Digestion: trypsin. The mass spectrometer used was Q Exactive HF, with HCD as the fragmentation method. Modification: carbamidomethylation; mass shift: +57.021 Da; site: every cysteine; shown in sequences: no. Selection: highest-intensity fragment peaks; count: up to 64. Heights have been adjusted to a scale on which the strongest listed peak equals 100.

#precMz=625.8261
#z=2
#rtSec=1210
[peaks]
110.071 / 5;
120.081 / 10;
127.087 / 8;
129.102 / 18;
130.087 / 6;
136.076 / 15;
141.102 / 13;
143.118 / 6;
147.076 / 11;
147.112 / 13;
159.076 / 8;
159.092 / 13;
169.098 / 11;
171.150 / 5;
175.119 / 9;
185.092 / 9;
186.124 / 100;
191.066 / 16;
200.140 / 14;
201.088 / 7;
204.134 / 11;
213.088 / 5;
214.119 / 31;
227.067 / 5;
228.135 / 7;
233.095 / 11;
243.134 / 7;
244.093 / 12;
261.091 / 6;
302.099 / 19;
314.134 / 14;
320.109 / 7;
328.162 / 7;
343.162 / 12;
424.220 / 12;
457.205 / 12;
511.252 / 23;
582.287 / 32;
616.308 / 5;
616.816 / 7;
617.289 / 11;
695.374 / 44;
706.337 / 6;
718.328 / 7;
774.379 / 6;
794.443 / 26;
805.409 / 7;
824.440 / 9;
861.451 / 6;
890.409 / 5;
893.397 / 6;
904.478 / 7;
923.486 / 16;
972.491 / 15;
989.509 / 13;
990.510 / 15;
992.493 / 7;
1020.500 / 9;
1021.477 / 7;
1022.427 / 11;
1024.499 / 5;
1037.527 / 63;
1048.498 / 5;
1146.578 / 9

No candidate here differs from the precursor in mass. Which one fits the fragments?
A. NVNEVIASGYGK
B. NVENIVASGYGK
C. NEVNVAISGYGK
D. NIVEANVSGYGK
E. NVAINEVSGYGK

The answer is A.

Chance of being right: 90%
Identified fragments: 129.102 y1-H2O | 130.087 y1-NH3 | 136.076 Imm-Y | 147.112 y1 | 159.076 AS internal | 186.124 a2 | 204.134 y2 | 214.119 b2 | 244.093 NE internal | 328.162 b3 | 343.162 VNE internal | 424.220 y4 | 457.205 b4 | 511.252 y5 | 582.287 y6 | 616.816 precursor-H2O^2+ | 695.374 y7 | 794.443 y8 | 923.486 y9 | 1020.500 y10-NH3 | 1037.527 y10